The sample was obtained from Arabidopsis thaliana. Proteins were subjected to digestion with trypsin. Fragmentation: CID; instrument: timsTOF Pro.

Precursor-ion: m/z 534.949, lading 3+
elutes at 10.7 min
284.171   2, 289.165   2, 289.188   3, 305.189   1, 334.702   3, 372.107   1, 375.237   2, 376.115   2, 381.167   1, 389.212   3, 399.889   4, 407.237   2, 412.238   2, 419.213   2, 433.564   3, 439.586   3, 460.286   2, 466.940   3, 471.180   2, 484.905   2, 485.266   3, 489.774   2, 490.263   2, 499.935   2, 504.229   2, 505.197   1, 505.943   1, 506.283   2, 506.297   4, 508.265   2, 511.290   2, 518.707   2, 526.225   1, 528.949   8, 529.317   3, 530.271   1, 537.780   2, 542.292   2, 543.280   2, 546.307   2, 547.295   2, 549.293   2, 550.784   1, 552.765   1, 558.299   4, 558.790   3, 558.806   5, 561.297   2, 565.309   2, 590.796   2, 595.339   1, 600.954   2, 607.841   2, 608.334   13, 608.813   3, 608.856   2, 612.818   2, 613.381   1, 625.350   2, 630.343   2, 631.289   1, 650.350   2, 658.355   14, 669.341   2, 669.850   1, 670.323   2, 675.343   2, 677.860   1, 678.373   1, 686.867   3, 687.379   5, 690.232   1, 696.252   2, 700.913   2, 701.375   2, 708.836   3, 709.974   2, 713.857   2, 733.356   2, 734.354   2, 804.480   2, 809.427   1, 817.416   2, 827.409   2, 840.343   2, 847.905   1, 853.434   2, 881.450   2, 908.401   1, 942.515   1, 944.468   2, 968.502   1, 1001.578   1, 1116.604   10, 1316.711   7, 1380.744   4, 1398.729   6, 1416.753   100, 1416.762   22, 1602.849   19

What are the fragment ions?
1416.753 -> y11+; 1602.849 -> p+; 658.355 -> y10++; 528.949 -> p-H2O+++; 558.299 -> y8++; 389.212 -> b4+; 289.165 -> y2+; 549.293 -> y8-H2O++; 546.307 -> y4+; 505.943 -> y12+++

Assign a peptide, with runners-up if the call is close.
SVTTVHRFEKENR
Reliability: very strong